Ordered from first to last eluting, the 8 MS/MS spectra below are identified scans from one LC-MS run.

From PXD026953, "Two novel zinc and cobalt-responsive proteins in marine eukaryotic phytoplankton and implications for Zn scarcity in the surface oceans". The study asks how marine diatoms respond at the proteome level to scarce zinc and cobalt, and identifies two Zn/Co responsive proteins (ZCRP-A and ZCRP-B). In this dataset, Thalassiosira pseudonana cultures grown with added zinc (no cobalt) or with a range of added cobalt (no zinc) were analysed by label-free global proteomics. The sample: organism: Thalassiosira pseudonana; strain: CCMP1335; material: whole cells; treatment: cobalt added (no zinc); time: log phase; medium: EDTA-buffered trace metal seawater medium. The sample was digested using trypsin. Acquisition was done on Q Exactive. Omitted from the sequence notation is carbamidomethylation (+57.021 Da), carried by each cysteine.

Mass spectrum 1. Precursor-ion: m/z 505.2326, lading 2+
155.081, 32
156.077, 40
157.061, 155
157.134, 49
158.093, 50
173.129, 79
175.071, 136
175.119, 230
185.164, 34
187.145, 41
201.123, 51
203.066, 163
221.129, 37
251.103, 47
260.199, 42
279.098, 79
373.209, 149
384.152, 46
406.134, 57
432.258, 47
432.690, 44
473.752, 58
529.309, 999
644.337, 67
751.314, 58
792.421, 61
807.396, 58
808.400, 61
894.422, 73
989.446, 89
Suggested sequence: SDYDPSGLR (0.99)
Peak annotations: 158.093 y1-NH3, 175.071 a2, 175.119 y1, 203.066 b2, 251.103 internal DY-CO, 279.098 internal DY, 432.258 y4, 529.309 y5, 644.337 y6, 807.396 y7, 808.400 y7 iso1

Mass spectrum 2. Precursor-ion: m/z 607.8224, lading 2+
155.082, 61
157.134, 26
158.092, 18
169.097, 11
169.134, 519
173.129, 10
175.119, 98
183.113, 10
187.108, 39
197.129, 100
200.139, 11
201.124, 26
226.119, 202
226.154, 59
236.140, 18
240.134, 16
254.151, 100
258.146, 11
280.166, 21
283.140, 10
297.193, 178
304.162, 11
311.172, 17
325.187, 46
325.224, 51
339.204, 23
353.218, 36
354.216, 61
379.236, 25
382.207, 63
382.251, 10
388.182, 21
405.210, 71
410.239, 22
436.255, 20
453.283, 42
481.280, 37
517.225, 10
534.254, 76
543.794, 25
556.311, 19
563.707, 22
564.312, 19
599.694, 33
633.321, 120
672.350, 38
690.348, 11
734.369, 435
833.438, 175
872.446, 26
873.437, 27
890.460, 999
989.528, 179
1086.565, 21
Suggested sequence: AGPVGVTVETER (0.99)
Peak annotations: 155.082 internal GP, 158.092 y1-NH3, 169.134 internal PV-CO, 173.129 internal VT-CO, 175.119 y1, 183.113 internal VT-H2O, 197.129 internal PV, 201.124 internal VT, 226.119 b3, 240.134 internal GVT-H2O, 254.151 internal GPV, 258.146 internal GVT, 297.193 a4, 304.162 y2, 311.172 internal GPVG, 325.187 b4, 353.218 internal PVGV, 354.216 a5, 382.207 b5, 388.182 y3-NH3, 405.210 y3, 453.283 a6, 481.280 b6, 517.225 y4-NH3, 534.254 y4, 543.794 y10(2+), 564.312 b7-H2O, 633.321 y5, 734.369 y6, 833.438 y7, 872.446 y8-H2O, 873.437 y8-NH3, 890.460 y8, 989.528 y9

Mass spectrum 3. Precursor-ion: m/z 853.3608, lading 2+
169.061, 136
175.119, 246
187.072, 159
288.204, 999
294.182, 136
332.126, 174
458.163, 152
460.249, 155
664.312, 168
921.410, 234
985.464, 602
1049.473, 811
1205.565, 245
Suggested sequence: EGYSGYGAEQGM[Oxidation]GDLR (0.90)
Peak annotations: 169.061 b2-H2O, 175.119 y1, 187.072 b2, 288.204 y2, 332.126 b3-H2O, 460.249 y4, 664.312 y6, 921.410 y8, 1049.473 y10, 1205.565 y12-CH4SO

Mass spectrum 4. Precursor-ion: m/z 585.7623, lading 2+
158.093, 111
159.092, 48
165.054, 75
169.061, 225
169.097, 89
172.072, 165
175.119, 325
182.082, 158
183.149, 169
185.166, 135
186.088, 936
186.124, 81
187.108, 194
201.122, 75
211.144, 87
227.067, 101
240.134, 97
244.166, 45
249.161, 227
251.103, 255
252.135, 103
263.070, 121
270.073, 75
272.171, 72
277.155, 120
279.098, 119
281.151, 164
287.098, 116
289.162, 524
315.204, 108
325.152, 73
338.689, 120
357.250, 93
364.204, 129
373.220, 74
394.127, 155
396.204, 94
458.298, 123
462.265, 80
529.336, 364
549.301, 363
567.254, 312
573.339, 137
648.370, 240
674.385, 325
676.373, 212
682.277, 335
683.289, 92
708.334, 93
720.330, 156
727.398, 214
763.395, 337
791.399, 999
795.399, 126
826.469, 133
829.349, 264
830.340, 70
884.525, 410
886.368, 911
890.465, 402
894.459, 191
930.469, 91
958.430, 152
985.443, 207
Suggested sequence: ANVGFDYDNR (0.99)
Peak annotations: 158.093 a2, 169.061 b2-NH3, 175.119 y1, 186.088 b2, 289.162 y2, 325.152 b4-NH3, 394.127 internal DYD, 567.254 y4, 682.277 y5, 829.349 y6, 886.368 y7, 985.443 y8
Likely interfering peptide: NGDPITTSPIR [z=2] - 172.072 b2, 287.098 b3, 573.339 y5, 674.385 y6, 884.525 y8

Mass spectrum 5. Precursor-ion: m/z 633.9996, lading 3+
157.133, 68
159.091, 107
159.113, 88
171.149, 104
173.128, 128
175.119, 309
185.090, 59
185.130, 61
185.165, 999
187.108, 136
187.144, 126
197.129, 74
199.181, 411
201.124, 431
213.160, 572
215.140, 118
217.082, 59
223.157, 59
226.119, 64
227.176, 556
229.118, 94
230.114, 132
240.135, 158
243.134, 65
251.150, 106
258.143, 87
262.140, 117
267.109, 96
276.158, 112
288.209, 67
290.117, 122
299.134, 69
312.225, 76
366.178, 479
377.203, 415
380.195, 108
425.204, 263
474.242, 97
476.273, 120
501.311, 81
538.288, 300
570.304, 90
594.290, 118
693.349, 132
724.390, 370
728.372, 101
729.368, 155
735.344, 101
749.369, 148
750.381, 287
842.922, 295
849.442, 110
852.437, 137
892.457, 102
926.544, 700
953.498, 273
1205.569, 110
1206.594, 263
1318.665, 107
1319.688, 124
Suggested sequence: AAM[Oxidation]LAFAGVVTQSVLYDK (0.99)
Peak annotations: 226.119 b3-CH4SO, 262.140 y2, 290.117 b3, 425.204 y3, 474.242 b5, 538.288 y4, 724.390 y6, 749.369 b8, 852.437 y7, 953.498 y8

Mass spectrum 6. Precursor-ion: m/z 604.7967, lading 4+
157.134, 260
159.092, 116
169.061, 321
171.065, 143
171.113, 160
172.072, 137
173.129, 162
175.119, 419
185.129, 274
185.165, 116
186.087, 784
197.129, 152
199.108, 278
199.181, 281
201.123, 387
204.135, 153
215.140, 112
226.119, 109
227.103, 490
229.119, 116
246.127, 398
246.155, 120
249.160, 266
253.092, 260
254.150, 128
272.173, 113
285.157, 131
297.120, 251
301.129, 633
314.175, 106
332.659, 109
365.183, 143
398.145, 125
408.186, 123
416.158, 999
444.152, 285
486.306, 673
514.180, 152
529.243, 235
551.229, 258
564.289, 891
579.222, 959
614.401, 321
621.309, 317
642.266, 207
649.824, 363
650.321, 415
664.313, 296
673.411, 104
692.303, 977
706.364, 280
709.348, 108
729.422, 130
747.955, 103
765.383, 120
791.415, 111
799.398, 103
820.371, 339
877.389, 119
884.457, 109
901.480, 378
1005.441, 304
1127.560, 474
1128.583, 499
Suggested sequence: YHDYLQGQIGNPEGDDKPNKK (0.99)
Peak annotations: 171.113 internal IG, 172.072 internal GN, 186.087 internal QG, 199.108 internal PE-CO, 227.103 internal PE, 253.092 internal HD, 285.157 internal IGN, 301.129 b2, 398.145 b3-H2O, 416.158 b3, 486.306 y4, 514.180 internal PEGDD, 529.243 internal HDYL, 551.229 a4, 564.289 y10(2+), 579.222 b4, 614.401 y5, 621.309 y11(2+), 649.824 y12(2+), 650.321 y12(2+) iso1, 664.313 a5, 692.303 b5, 706.364 y13(2+), 729.422 y6, 820.371 b6, 877.389 b7, 884.457 y8-NH3, 901.480 y8, 1005.441 b8, 1127.560 y10

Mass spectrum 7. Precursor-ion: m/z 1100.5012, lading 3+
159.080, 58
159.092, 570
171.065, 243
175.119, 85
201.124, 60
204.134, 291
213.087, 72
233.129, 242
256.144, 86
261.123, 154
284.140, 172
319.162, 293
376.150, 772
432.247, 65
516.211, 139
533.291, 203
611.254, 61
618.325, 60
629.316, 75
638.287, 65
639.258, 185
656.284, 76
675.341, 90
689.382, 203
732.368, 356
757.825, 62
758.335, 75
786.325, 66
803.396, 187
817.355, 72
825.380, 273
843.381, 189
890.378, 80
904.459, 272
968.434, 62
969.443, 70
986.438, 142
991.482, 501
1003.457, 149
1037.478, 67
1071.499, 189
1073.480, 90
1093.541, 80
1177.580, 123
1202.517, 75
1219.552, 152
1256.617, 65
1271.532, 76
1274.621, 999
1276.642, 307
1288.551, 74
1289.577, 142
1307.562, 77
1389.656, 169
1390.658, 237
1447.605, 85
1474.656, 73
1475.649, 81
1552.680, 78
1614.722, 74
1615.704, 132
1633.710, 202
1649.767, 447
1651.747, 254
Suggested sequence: QAGDFHFSLSESWGTPYDPWSTAGGWIDGK (0.99)
Peak annotations: 159.092 imm. W, 201.124 internal SL, 204.134 y2, 213.087 internal DP, 233.129 internal PY-CO, 256.144 internal PW-CO, 261.123 internal PY, 284.140 internal PW, 319.162 y3, 376.150 internal PYD, 432.247 y4, 618.325 y5, 639.258 b6-NH3, 656.284 b6, 675.341 y6, 732.368 y7, 786.325 b7-NH3, 803.396 y8, 817.355 b15-NH3(2+), 825.380 y15(2+), 890.378 b8, 904.459 y9, 986.438 b9-NH3, 991.482 y10, 1003.457 b9, 1073.480 b10-NH3, 1177.580 y11, 1202.517 b11-NH3, 1219.552 b11, 1256.617 y12-H2O, 1274.621 y12, 1288.551 b12-H2O, 1389.656 y13, 1390.658 y13 iso1, 1474.656 b13-H2O, 1475.649 b13-NH3, 1552.680 y14, 1633.710 b15-NH3, 1649.767 y15

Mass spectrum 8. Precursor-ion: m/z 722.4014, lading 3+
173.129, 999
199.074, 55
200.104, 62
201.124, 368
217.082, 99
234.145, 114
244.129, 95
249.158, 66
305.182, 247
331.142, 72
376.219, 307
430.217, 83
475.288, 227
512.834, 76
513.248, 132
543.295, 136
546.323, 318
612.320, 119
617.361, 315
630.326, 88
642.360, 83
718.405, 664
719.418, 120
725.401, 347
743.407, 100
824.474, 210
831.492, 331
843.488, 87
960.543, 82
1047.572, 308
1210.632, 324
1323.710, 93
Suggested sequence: TVGAAMVLVLYSEITAAVAASK (0.99)
Peak annotations: 173.129 a2, 200.104 internal GAA, 201.124 b2, 217.082 internal SE, 234.145 y2, 244.129 internal TAA, 305.182 y3, 331.142 internal GAAM, 376.219 y4, 475.288 y5, 513.248 b6-H2O, 546.323 y6, 612.320 b7-H2O, 617.361 y7, 630.326 b7, 718.405 y8, 725.401 b8-H2O, 743.407 b8, 824.474 b9-H2O, 831.492 y9, 960.543 y10, 1047.572 y11, 1210.632 y12, 1323.710 y13